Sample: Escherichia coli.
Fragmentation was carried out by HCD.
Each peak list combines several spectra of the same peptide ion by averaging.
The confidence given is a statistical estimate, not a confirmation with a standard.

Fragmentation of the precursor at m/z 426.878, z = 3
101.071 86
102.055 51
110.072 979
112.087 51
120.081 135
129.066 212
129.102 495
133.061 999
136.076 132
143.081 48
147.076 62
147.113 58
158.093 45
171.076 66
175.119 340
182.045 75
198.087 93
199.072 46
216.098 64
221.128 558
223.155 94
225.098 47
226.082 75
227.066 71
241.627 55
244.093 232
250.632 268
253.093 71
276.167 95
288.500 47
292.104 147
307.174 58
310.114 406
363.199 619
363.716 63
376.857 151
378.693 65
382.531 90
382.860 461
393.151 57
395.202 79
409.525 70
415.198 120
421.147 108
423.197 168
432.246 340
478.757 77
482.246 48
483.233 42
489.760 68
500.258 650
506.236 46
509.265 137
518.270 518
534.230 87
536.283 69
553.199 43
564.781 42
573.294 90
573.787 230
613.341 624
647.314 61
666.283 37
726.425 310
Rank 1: N[Deamidated]QGDHLLHSTR (99%)
Calculated monoisotopic mass: 1277.6113 Da
Matched intensity: 59%
Backbone bonds with an ion: 9 of 10
Protein: Chaperone protein DnaK (dnaK, P0A6Y8)
Taxon: Escherichia coli
Residues whose order the peaks leave open: N1-Q2
Matched peaks: 175.12 = y1, 276.17 = y2, 363.20 = y3, 500.26 = y4, 250.63 = y4 2+, 613.34 = y5, 307.17 = y5 2+, 726.43 = y6, 363.72 = y6 2+, 432.25 = y7 2+, 489.76 = y8 2+, 518.27 = y9 2+, 244.09 = b2, 553.20 = b5, 666.28 = b6, 158.09 = y1-NH3, 482.25 = y4-H2O, 483.23 = y4-NH3, 241.63 = y4-H2O 2+, 509.27 = y9-H2O 2+, 573.29 = y10-H2O 2+, 573.79 = y10-NH3 2+, 226.08 = b2-H2O, 227.07 = b2-NH3, 216.10 = a2, 225.10 = int(HS), 253.09 = int(DH), 310.11 = int(GDH), 423.20 = int(GDHL), 101.07 = immonium Q, 110.07 = immonium H, 112.09 = immonium R-NH3